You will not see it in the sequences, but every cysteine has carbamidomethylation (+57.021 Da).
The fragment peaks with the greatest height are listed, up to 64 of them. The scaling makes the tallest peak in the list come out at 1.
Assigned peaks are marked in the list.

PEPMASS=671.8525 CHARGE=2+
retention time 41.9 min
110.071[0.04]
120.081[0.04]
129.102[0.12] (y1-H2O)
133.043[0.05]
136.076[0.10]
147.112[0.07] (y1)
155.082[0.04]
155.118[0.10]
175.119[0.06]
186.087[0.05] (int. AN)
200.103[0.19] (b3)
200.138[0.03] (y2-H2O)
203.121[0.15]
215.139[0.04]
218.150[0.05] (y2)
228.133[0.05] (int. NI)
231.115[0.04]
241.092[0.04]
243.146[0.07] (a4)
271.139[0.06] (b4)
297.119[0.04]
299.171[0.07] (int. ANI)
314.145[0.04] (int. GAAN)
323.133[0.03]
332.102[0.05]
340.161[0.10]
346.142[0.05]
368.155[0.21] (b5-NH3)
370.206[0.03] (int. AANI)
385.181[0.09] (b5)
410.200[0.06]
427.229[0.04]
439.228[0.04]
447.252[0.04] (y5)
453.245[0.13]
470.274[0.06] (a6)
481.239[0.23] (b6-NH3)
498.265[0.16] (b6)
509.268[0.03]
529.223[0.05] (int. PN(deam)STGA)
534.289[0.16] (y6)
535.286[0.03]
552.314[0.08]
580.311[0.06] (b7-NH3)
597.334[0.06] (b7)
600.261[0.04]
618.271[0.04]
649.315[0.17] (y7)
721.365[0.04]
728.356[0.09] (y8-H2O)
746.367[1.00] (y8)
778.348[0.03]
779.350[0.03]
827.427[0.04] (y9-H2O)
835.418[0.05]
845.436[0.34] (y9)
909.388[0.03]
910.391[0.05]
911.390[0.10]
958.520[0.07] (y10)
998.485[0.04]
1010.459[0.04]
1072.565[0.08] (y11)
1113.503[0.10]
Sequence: AGAANIVPN(deam)STGAAK (prob. 99%)
Modifications: deamidation on N9
Formula: C56H95N17O21
Precursor mass error: +1.2 ppm
Matched intensity: 65%
Backbone bonds with an ion: 10 of 14
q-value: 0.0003
Observed mass: 1341.690 Da
Residues the ladder does not order: A1-A3, T11-A13

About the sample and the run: The proteins had been digested by trypsin.